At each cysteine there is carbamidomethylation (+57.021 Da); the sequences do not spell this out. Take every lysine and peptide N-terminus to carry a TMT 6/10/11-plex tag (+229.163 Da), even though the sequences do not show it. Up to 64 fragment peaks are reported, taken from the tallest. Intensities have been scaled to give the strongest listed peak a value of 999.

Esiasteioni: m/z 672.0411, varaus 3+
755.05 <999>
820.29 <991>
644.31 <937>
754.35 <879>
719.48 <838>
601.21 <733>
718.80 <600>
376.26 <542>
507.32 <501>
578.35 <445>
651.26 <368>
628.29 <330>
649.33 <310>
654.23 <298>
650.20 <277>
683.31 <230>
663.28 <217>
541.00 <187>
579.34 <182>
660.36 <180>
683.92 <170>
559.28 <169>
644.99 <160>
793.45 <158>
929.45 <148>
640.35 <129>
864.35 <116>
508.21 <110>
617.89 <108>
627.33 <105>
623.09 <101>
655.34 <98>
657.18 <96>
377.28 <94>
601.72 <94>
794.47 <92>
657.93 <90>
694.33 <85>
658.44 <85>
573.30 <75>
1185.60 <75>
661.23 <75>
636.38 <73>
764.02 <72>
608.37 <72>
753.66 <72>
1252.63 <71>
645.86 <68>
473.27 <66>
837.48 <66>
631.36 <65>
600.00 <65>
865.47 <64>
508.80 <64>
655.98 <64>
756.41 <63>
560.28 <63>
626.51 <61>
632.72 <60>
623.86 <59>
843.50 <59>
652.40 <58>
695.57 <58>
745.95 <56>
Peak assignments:
  376.26 y1 +K
  507.32 y2 +M
  578.35 y3 +A
  649.33 y4 +A
  694.33 b4
  793.45 b5 +V
  864.35 b6 +A
  541.00 b8^2 +DT
  1252.63 b10 +GD
  683.31 b11^2 +I
  718.80 b12^2 +A
  754.35 b13^2 +A
  820.29 b14^2 +M
  631.36 y4-18
  617.89 b10-18^2
  377.28 y1 13C
  508.21 y2 13C
  579.34 y3 13C
  794.47 b5 13C
  865.47 b6 13C
Interpretation: YTTVVADTGDIAAMK, 0.90
Formula: C83[13C]8H150N18[15N]2O28S
Mass error: +7.8 ppm
Share of listed intensity explained: 42%
Bond coverage: 9 of 14
Protein match: Transaldolase B (talB, P0A871)
Position in protein: 11-25
Precursor neutral mass: 2013.101 Da

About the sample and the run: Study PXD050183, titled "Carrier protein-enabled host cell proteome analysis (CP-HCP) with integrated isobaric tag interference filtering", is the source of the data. The sample derives from Escherichia coli. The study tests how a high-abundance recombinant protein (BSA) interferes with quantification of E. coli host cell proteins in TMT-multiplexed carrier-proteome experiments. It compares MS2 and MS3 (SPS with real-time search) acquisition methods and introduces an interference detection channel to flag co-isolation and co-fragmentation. Sample conditions: strain: DH5-alpha; material: cell lysate digest; medium: LB broth. Proteins were digested with trypsin. Which instrument and fragmentation? Orbitrap Fusion and CID. Fragment tolerance: 0.5 m/z.